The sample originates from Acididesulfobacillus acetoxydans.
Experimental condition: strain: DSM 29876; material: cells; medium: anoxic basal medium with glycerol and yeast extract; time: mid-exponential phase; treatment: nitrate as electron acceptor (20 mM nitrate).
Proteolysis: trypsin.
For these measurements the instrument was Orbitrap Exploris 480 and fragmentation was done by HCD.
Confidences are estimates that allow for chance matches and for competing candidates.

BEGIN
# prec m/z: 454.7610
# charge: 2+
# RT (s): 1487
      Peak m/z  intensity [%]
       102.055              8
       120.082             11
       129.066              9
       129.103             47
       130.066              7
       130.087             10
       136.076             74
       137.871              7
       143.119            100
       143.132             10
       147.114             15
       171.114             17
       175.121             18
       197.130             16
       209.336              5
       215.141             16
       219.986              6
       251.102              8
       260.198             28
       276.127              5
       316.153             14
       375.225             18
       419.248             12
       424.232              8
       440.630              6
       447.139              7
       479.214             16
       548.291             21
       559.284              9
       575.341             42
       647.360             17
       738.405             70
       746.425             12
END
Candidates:
1. GLYSIDLK (prob. 0.98)
Mods: none
Mass error: +6.6 ppm
Intensity explained: 69%
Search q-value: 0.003
Species: Acididesulfobacillus acetoxydans
Annotation: 129.10 is y1-H2O | 130.09 is y1-NH3 | 136.08 is immonium Y | 143.12 is a2 | 147.11 is y1 | 171.11 is b2 | 251.10 is internal YS | 260.20 is y2 | 316.15 is internal SID | 375.23 is y3 | 479.21 is internal YSID | 575.34 is y5 | 738.41 is y6